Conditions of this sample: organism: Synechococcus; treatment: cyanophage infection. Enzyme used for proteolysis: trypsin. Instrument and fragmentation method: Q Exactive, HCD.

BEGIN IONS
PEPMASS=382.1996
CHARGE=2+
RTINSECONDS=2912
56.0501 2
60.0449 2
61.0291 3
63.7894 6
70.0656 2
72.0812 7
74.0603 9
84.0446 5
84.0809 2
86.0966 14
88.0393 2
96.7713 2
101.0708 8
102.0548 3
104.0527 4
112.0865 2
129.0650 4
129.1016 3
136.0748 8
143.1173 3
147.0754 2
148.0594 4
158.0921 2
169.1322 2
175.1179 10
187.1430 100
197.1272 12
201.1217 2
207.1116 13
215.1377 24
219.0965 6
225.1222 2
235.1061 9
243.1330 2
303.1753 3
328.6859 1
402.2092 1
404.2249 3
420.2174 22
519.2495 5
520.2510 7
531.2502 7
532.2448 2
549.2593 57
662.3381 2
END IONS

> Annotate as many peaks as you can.
60.0449: imm S, 74.0603: a1, 84.0446: imm E-H2O, 86.0966: imm L/I, 102.0548: imm E, 112.0865: imm R-NH3, 158.0921: y1-NH3, 175.1179: y1, 187.1430: a2, 197.1272: b2-H2O, 215.1377: b2, 225.1222: internal-LE-H2O, 243.1330: internal-LE, 402.2092: y4-H2O, 420.2174: y4, 531.2502: y5-H2O, 549.2593: y5, 662.3381: y6

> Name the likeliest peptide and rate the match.
TLEGTSR, near certain, 98%

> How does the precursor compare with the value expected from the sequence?
Calculated m/z: 382.2009; error: -3.3 ppm.